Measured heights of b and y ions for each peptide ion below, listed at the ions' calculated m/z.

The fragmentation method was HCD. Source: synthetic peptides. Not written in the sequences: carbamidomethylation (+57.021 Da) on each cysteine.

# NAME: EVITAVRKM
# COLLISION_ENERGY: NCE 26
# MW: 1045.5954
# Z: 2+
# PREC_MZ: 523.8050
Product m/z	abundance	label
150.058	3	y1
229.118	49	b2
278.153	4	y2
302.684	2	y5++
342.202	12	b3
353.207	13	y6++
409.749	68	y7++
434.254	10	y3
443.250	7	b4
449.279	5	b8++
459.284	12	y8++
533.323	21	y4
604.360	32	y5
705.408	100	y6
769.457	2	b7
818.492	68	y7

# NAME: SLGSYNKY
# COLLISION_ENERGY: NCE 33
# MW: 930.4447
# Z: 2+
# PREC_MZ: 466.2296
Product m/z	abundance	label
182.081	58	y1
201.123	58	b2
258.145	9	b3
310.176	50	y2
345.177	2	b4
424.219	24	y3
587.282	13	y4
674.314	11	y5
731.336	100	y6
844.420	3	y7

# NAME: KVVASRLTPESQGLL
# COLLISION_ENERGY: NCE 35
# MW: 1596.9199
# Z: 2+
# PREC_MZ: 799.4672
Product m/z	abundance	label
132.102	22	y1
228.171	26	b2
245.186	24	y2
302.207	4	y3
327.239	17	b3
398.276	7	b4
428.274	7	b8++
430.266	4	y4
476.801	2	b9++
485.308	2	b5
517.298	4	y5
541.322	17	b10++
584.838	17	b11++
641.409	26	b6
648.867	26	b12++
677.378	80	b13++
733.920	24	b14++
743.393	33	y7
754.493	17	b7
844.441	2	y8
855.541	100	b8
1081.636	43	b10
1113.626	7	y10
1168.668	28	b11
1200.658	13	y11
1271.695	24	y12
1296.727	15	b12
1353.749	37	b13
1370.764	43	y13
1469.832	9	y14

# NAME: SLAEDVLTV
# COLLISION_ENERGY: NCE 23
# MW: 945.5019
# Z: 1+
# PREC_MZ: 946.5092
Product m/z	abundance	label
272.160	6	b3
401.203	8	b4
516.230	21	b5
615.298	100	b6
728.383	81	b7
829.430	62	b8

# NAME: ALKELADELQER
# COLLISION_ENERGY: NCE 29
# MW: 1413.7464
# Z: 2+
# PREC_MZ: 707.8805
Product m/z	abundance	label
175.119	15	y1
185.128	6	b2
304.162	13	y2
313.223	10	b3
432.220	7	y3
442.266	42	b4
545.304	13	y4
555.350	14	b5
615.820	95	y10++
626.387	8	b6
672.362	11	y11++
674.347	33	y5
741.414	4	b7
789.374	38	y6
860.411	83	y7
973.495	94	y8
1102.537	100	y9
1230.632	22	y10
1240.642	4	b11

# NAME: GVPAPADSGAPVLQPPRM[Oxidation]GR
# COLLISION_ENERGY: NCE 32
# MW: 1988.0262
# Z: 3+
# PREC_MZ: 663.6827
Product m/z	abundance	label
157.097	2	b2
175.119	1	y1
254.150	10	b3
325.187	5	b4
365.195	1	y6++
583.827	43	y10++
619.345	8	y11++
647.856	21	y12++
691.372	41	y13++
748.886	52	y14++
784.404	32	y15++
832.930	100	y16++
868.449	13	y17++
916.975	15	y18++